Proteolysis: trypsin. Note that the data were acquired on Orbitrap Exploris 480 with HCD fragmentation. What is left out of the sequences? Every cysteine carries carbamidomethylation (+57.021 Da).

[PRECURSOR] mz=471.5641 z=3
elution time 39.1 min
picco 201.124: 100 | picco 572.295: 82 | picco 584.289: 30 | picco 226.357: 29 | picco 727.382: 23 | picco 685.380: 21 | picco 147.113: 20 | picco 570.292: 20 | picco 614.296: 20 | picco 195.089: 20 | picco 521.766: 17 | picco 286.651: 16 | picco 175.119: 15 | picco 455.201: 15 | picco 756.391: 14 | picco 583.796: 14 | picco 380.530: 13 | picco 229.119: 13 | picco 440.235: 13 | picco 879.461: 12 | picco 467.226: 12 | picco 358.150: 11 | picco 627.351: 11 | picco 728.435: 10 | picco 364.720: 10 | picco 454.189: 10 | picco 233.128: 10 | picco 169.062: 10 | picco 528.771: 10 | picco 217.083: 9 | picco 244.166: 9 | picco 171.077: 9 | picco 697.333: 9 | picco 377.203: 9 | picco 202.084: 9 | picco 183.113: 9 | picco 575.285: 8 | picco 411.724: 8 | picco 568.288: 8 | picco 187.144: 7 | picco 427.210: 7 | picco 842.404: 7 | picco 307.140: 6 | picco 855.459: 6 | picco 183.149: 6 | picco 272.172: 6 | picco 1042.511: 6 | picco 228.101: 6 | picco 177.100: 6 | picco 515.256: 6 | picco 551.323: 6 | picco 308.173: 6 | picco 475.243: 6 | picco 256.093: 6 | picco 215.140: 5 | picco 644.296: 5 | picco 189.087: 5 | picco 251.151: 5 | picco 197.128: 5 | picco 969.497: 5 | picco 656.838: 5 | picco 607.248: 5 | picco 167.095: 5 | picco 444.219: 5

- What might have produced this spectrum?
  EGSPYGHLPNWR
Certainty: confident, 99%

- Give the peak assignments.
  572.295 y4; 685.380 y5; 570.292 y9^2; 521.766 y8^2; 286.651 y4^2; 175.119 y1; 455.201 int. PYGH; 380.530 y9^3; 440.235 y7^2; 879.461 y7; 358.150 int. YGH; 169.062 b2-18; 411.724 y6^2; 568.288 int. PYGHL; 308.173 int. GHL; 475.243 y3; 256.093 b3-18